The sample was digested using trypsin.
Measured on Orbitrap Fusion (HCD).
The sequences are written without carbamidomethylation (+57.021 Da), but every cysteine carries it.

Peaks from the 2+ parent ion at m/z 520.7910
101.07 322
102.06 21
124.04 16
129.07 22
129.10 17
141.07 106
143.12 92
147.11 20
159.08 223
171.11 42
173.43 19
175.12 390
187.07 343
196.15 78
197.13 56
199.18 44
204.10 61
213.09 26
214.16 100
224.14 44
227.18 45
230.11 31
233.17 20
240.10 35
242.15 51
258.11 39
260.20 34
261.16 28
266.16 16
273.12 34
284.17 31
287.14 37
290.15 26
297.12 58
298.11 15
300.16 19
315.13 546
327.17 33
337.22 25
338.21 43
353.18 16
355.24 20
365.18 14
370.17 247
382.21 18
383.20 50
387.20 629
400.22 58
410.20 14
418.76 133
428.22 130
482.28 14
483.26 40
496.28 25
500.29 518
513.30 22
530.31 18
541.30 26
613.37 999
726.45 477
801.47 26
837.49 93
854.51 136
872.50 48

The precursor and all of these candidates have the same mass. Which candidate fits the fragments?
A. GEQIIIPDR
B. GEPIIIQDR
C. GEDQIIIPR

A fits best. In terms of matched b and y ions, the counts are 11 for A, 4 for B and 3 for C.

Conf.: near certain, 99%
Ion assignments: imm. Q (101.07), imm. E (102.06), a(2) (159.08), y(1) (175.12), b(2) (187.07), int II-CO (199.18), int PD (213.09), int QI-CO (214.16), int II (227.18), int EQ-CO (230.11), int EQ-H2O (240.10), int QI (242.15), int EQ (258.11), y(2)-NH3 (273.12), a(3) (287.14), y(2) (290.15), b(3)-H2O (297.12), b(3) (315.13), int QII (355.24), y(3)-NH3 (370.17), y(3) (387.20), a(4) (400.22), b(4)-H2O (410.20), y(7)-H2O++ (418.76), b(4) (428.22), y(4)-H2O (482.28), y(4)-NH3 (483.26), y(4) (500.29), a(5) (513.30), b(5) (541.30), y(5) (613.37), y(6) (726.45), y(7)-NH3 (837.49), y(7) (854.51)